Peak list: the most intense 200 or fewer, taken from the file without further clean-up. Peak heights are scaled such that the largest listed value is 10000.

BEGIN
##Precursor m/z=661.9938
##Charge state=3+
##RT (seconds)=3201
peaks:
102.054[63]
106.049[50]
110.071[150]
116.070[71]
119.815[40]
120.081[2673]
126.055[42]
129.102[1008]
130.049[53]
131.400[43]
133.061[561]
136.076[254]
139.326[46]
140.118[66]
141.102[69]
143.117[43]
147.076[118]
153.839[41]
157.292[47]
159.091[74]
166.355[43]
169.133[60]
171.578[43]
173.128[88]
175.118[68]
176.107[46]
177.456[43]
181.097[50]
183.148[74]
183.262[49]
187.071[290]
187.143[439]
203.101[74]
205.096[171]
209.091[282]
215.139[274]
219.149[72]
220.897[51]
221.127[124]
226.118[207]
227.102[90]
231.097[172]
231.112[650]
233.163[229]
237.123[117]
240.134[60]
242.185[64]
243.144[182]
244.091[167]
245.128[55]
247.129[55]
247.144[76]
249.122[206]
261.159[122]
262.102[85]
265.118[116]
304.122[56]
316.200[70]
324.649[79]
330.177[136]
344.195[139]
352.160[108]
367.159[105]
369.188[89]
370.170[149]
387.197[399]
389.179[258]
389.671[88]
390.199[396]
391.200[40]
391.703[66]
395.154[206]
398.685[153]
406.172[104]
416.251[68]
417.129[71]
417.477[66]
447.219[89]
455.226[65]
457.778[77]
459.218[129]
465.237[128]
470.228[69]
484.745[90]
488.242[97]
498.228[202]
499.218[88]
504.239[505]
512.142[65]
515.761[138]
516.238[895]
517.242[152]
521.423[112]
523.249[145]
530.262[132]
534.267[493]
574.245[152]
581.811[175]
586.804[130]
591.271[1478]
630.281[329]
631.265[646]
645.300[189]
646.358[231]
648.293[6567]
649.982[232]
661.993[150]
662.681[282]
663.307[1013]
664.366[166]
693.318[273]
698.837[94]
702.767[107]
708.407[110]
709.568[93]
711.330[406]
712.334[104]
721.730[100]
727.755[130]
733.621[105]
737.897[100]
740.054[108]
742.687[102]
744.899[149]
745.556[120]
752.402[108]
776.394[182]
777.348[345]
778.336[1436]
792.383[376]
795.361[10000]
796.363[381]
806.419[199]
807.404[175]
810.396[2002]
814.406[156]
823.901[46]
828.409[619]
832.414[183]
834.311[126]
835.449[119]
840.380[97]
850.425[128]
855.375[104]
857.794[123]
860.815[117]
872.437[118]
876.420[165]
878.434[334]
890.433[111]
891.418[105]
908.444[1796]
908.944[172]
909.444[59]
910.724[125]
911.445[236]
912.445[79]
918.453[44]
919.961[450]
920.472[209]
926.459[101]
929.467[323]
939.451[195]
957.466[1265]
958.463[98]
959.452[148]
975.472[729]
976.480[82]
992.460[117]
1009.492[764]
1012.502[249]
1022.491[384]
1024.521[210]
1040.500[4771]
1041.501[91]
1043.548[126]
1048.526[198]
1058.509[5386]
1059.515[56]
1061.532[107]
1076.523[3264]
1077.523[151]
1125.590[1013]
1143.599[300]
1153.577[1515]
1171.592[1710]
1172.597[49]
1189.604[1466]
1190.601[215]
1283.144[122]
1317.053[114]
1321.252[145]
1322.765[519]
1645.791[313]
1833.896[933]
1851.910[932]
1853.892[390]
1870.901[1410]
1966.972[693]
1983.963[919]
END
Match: EPGEKSTVFTIFGSNKEN (99%)
Modified residues: none
Precursor mass error: +0.5 ppm
Matched intensity: 65%
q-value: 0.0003
Species: Bos taurus
Stretches of unproven order: E1-P2, G3-V8
Labelled peaks: a1 102.054; F immonium 120.081; y1 133.061; int(GE) 187.071; int(TI-CO) 187.143; int(FG) 205.096; b2-H2O 209.091; int(TI) 215.139; int(VF-CO) 219.149; int(FT-CO) 221.127; b2 227.102; int(FT-H2O) 231.112; int(IF-CO) 233.163; int(NK) 243.144; y2-H2O 244.091; int(VF) 247.144; int(FT) 249.122; int(IF) 261.159; y2 262.102; y6^2 324.649; int(SNK) 330.177; int(GSNK) 387.197; y7-H2O^2 389.179; y7-NH3^2 389.671; y3 390.199; y3 iso1 391.200; b4-H2O 395.154; int(FGSN) 406.172; int(KSTV) 416.251; int(SNKE) 459.218; b9^2 488.242; y4 504.239; b5-H2O 523.249; y5-NH3 574.245; y5 591.271; y6-H2O 630.281; y6-NH3 631.265; y6 648.293; parent^3 661.993; b7-H2O 711.330; b7-H2O iso1 712.334; y7-H2O 777.348; y7-NH3 778.336; y7 795.361; y7 iso1 796.363; b8-H2O 810.396; b8 828.409; y8-H2O 890.433; y8-NH3 891.418; y8 908.444; y8 iso1 909.444; b17^2 926.459; b9-H2O 957.466; b9-H2O iso1 958.463; b9 975.472; b9 iso1 976.480; y9-NH3 992.460; y9 1009.492; a10 1048.526; b10-H2O 1058.509; b10-H2O iso1 1059.515; b10 1076.523; b10 iso1 1077.523; b11-H2O 1171.592; b11-H2O iso1 1172.597; b11 1189.604; b11 iso1 1190.601; b17-H2O 1833.896; b17 1851.910; parent 1983.963

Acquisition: The sample material stems from Bos taurus. Digestion protocol: none (no protease).